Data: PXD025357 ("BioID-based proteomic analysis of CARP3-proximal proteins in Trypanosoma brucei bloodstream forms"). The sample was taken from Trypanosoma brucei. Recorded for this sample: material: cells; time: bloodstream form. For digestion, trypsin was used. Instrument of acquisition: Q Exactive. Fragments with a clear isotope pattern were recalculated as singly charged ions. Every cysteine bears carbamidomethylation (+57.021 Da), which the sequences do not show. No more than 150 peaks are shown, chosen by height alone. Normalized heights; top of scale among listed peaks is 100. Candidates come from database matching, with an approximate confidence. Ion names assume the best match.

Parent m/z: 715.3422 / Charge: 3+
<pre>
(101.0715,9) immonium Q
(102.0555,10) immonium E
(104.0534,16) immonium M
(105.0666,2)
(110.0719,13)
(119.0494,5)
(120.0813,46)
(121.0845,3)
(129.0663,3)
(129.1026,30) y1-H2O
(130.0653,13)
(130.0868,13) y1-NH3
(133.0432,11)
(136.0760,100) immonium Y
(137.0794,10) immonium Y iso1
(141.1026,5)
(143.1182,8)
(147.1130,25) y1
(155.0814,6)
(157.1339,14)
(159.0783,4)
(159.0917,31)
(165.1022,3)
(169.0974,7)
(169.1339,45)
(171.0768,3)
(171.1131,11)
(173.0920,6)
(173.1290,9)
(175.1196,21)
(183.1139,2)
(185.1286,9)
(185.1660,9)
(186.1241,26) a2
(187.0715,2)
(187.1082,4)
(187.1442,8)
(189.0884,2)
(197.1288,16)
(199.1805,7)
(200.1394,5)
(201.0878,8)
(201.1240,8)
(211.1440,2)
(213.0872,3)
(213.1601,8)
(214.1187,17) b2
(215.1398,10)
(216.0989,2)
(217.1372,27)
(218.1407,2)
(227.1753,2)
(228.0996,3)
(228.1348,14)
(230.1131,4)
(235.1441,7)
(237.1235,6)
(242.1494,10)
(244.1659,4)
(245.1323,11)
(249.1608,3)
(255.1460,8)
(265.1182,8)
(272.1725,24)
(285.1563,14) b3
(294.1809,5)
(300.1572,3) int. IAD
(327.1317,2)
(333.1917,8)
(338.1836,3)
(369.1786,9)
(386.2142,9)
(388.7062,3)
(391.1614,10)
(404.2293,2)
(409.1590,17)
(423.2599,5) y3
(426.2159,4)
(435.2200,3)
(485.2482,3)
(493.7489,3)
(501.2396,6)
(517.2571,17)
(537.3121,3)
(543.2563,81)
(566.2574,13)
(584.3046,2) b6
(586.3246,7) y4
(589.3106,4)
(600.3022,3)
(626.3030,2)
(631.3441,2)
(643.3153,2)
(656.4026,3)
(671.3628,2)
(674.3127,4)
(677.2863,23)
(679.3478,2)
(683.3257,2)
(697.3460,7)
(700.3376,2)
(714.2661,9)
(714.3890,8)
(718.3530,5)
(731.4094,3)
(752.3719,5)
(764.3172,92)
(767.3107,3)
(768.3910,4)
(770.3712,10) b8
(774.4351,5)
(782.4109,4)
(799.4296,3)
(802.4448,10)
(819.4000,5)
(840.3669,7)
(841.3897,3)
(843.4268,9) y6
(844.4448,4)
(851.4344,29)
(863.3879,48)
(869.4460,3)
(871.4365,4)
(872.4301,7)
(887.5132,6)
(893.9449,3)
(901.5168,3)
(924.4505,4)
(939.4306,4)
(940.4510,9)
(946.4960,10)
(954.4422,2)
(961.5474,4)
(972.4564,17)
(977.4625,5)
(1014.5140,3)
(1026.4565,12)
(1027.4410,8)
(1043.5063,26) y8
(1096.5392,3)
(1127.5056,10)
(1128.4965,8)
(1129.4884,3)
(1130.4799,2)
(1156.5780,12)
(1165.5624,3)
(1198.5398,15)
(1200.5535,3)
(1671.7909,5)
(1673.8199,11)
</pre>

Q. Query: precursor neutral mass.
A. Taking the proton mass 1.00728 off the m/z and then multiplying by 3 gives 2143.005 Da.

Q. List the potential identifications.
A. {"NVAIADGEM[+15.9949]AIAEEQYYIK": "99%"}

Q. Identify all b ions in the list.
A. b2, b3, b6 and b8.